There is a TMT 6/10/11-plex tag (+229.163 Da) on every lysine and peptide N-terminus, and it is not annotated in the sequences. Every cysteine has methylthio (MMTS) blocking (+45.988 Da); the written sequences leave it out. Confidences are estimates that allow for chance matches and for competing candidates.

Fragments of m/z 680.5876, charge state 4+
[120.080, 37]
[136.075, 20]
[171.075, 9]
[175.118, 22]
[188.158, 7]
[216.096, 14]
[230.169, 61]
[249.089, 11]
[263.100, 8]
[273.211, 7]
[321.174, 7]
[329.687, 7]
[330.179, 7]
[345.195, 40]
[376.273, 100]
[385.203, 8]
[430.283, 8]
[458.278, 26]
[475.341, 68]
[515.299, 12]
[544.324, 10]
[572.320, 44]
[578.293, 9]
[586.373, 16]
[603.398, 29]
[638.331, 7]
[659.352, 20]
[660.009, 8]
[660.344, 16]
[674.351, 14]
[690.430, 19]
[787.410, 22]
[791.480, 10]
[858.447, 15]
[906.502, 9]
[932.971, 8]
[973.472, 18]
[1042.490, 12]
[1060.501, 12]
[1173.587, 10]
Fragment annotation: 376.273 (y1 +K), 475.341 (y2 +V), 603.398 (y3 +Q), 690.430 (y4 +S), 791.480 (y5 +T), 906.502 (y6 +D), 345.195 (b1 +D), 458.278 (b2 +L), 572.320 (b3 +N), 659.352 (b4 +S), 787.410 (b5 +Q), 858.447 (b6 +A), 973.472 (b7 +D), 1060.501 (b8 +S), 1173.587 (b9 +L), 586.373 (y3-NH3), 1042.490 (b8-H2O), 430.283 (a2), 544.324 (a3), 216.096 (int(SQ)), 249.089 (int(M(ox)T)), 263.100 (int(FD)), 120.080 (imm F), 230.169 (whole tag)
Leading candidate: DLNSQADSLM(ox)TSSAFDTSQVK (99%)
Modifications: oxidation on M10 | Monoisotopic mass: 2718.3424 Da | Mass error: -7.7 ppm | Explained intensity: 79% | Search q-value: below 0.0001 | Measured neutral mass: 2718.321 Da | Order not fixed by the main ion series: M10-F15

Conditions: Species in the dataset: Mus musculus and Rattus norvegicus. The study asks how soluble guanylyl cyclase (GC1) alpha subunit transfers nitrosothiols to other proteins (transnitrosation) under oxidative stress, including to oxidized thioredoxin 1 and RhoA. Cysteine S-nitrosation targets were identified by TMT-labelled quantitative proteomics with biotin-switch enrichment of modified peptides. The proteins underwent trypsin digestion. The data come from Q Exactive HF.